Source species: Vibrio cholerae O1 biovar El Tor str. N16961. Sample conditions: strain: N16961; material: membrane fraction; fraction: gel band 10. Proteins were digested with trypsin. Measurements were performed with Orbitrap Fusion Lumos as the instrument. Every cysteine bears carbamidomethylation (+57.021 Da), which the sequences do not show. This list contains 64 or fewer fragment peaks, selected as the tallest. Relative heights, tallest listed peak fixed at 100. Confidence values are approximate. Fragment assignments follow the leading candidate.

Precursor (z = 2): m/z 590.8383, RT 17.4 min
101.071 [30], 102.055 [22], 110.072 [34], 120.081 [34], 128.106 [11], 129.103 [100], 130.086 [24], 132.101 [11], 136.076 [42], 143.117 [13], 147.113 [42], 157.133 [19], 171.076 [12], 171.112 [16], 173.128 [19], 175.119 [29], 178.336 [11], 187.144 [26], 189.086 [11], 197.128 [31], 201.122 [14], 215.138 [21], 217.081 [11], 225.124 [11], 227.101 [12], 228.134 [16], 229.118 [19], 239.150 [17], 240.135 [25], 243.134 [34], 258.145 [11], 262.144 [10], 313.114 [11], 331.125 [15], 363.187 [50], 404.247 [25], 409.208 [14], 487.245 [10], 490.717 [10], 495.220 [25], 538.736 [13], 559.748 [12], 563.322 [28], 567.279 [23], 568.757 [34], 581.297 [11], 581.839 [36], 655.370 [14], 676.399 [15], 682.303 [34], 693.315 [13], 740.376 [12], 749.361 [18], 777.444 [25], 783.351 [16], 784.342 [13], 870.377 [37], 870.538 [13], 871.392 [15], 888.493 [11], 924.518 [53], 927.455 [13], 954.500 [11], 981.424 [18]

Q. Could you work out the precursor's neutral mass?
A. Neutral mass = 2 × (m/z − 1.00728) = 1179.662 Da.

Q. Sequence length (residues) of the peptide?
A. Number of residues: 10.

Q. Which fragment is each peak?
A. 175.119 [y_1], 563.322 [y_5], 676.399 [y_6], 777.444 [y_7], 924.518 [y_8], 239.150 [b_2-H2O], 240.135 [b_2-NH3], 101.071 [a_1], 581.839 [p-H2O^2], 120.081 [immonium F]

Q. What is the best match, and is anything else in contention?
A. QKFTLTSISR - 99%

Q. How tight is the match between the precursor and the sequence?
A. Referenced to the computed m/z of 590.8379, the error is +0.7 ppm.

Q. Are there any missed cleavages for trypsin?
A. 1 missed, following K2.